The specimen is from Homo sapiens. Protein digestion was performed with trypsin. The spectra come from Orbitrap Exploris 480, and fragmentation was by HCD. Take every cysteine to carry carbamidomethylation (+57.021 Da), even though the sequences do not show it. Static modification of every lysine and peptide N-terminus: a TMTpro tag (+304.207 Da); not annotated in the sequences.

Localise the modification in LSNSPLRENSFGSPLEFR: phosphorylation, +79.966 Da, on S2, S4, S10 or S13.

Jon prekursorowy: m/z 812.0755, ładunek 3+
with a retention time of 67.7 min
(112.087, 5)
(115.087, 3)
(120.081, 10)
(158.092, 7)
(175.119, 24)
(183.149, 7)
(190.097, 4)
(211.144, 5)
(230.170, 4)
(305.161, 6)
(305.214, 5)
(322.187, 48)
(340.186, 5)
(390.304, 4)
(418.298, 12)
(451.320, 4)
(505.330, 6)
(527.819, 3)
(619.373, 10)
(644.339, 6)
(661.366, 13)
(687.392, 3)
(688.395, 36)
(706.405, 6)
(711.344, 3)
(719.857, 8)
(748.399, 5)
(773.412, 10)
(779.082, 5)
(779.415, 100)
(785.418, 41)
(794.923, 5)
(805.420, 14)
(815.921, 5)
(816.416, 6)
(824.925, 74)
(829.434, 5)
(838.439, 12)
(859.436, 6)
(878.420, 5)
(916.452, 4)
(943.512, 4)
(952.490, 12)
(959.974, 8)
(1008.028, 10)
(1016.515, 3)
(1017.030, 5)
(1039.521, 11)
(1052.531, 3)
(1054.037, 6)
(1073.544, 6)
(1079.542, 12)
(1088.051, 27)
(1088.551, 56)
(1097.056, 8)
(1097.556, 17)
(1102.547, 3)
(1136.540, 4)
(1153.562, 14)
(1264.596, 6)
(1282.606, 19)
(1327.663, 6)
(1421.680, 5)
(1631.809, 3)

Site = S4; peptide = LSNS(+79.97)PLRENSFGSPLEFR. For b2 at 505.330 and b3 at 619.373, S4 gives a match and placement on S2 gives none. A modification at S4 accounts for y14(2+) at 824.925, y10 at 1153.562 and y11 at 1282.606, whereas one at S10 does not. Ion evidence (y14(2+) at 824.925, y10 at 1153.562 and y11 at 1282.606) fits S4, not S13.

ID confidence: confident
Peaks accounted for: 112.087: immonium R-17 | 120.081: immonium F | 158.092: y1-17 | 175.119: y1 | 183.149: int. PL-28 | 211.144: int. PL | 305.161: y2-17 | 305.214: tag ion | 322.187: y2 | 340.186: int. PLE | 390.304: a1 | 418.298: b1 | 505.330: b2 | 527.819: b7-98(2+) | 619.373: b3 | 644.339: y5-17 | 661.366: y5 | 688.395: b4-98 | 711.344: y12-17(2+) | 719.857: y12(2+) | 748.399: y6 | 779.415: p-98(3+) | 794.923: b12-98(2+) | 805.420: y7 | 815.921: y14-18(2+) | 816.416: y14-17(2+) | 824.925: y14(2+) | 838.439: b13-98(2+) | 859.436: y15-98(2+) | 878.420: b13-18(2+) | 916.452: y16-98(2+) | 943.512: b15-98(2+) | 952.490: y8 | 959.974: y17-98(2+) | 1008.028: b16-98(2+) | 1039.521: y9 | 1136.540: y10-17 | 1153.562: y10 | 1264.596: y11-18 | 1282.606: y11 | 1421.680: y12-17 | 1631.809: y14-17